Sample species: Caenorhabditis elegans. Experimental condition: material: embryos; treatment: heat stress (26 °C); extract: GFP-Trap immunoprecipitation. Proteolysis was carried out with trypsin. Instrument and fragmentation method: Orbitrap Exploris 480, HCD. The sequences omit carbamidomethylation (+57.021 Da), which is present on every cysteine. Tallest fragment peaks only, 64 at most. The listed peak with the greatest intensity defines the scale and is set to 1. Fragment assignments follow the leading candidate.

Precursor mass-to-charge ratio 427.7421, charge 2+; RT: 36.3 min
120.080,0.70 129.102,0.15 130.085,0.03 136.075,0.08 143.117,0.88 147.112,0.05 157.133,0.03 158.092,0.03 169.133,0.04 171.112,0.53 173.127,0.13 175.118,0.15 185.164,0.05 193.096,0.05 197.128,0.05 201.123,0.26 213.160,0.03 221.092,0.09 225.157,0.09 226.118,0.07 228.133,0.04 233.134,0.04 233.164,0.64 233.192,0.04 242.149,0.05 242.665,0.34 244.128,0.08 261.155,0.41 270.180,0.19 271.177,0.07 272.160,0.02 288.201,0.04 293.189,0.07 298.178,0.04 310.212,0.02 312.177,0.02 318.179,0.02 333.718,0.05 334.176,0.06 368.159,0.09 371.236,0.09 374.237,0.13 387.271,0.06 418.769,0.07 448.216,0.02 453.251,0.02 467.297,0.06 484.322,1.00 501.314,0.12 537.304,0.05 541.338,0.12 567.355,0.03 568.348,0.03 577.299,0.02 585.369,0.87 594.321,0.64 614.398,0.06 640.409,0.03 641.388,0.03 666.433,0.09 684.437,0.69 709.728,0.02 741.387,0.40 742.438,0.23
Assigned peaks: 147.112 = y1 +K | 374.237 = y3 +LN | 537.304 = y4 +Y | 741.387 = y6 +FG | 261.155 = b2 +LF | 318.179 = b3 +G | 594.321 = b5 +YL | 129.102 = y1-H2O | 130.085 = y1-NH3 | 244.128 = y2-NH3 | 577.299 = y5-NH3 | 233.164 = a2 | 334.176 = int GYL | 368.159 = int FGY | 448.216 = int GYLN | 120.080 = imm F | 136.075 = imm Y
Peptide: LFGYLNK 99%
Elemental formula: C42H63N9O10
Bond coverage: 6 of 6
Protein: Cullin-2 (cul-2, Q17390)
Species: Caenorhabditis elegans
Residues whose order the peaks leave open: none